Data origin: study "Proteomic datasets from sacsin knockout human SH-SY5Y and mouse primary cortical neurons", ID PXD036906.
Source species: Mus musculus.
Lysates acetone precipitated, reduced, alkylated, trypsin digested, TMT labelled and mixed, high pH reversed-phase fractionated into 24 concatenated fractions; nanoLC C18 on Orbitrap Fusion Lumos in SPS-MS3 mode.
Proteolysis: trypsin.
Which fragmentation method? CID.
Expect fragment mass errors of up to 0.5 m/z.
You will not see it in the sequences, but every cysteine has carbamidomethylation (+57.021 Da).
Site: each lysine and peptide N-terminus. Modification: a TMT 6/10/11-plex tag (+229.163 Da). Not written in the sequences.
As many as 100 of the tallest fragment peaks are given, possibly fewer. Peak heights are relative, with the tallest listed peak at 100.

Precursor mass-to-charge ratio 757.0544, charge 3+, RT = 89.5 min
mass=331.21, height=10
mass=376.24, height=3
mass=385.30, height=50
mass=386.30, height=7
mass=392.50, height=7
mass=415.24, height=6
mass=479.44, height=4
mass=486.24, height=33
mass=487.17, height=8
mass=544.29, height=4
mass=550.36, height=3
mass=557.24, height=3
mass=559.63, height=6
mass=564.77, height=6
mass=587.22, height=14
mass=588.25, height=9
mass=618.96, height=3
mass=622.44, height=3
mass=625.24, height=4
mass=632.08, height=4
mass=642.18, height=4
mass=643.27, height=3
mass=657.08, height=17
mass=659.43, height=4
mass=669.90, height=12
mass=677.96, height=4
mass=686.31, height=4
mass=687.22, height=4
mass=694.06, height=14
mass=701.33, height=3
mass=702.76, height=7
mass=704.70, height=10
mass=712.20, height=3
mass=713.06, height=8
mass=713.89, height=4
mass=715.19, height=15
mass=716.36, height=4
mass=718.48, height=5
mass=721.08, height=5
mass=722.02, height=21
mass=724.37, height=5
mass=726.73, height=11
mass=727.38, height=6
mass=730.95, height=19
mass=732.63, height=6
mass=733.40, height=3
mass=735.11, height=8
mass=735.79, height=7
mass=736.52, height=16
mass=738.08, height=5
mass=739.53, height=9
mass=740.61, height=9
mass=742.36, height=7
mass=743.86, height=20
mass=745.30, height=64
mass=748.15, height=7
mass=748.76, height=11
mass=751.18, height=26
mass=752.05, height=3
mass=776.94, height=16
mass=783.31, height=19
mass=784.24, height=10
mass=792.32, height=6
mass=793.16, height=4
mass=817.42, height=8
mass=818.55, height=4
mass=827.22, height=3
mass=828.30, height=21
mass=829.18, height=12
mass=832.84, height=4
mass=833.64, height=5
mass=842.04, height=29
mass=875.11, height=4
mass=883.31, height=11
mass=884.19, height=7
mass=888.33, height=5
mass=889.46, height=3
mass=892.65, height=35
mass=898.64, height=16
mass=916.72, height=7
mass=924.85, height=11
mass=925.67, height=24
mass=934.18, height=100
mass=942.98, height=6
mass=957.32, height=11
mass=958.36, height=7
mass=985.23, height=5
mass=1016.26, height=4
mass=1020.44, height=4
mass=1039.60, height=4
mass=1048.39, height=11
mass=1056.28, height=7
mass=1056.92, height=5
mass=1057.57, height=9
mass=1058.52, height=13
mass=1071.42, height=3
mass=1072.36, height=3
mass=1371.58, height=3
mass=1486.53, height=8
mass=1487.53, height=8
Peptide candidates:
1. VEADAIENGDQDPVTTPLR (0.99)
Modifications: only the fixed ones
Monoisotopic mass: 2268.1437 Da
Mass error: -1.0 ppm
Share of listed intensity explained: 47%
Bonds covered: 12 of 18
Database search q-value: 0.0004
Source protein: MKIAA4127 protein (Bltp3a, Q570Z6)
Species: Mus musculus
Precursor neutral mass: 2268.141 Da
Residues the ladder does not order: V1-A5, D10-Q11, P17-L18
Fragment matches: 385.30 y3, 486.24 y4, 587.22 y5, 783.31 y7, 657.08 y12 2+, 715.19 b5, 828.30 b6, 957.32 b7, 1071.42 b8, 564.77 b9 2+, 1371.58 b11, 1486.53 b12, 743.86 b12 2+, 792.32 b13 2+, 842.04 b14 2+, 892.65 b15 2+, 942.98 b16 2+, 1048.39 b18 2+, 883.31 b15-H2O 2+, 934.18 b16-H2O 2+, 751.18 p-H2O 3+, 386.30 y3 isotope, 487.17 y4 isotope, 716.36 b5 isotope, 784.24 y7 isotope, 829.18 b6 isotope, 958.36 b7 isotope, 1487.53 b12 isotope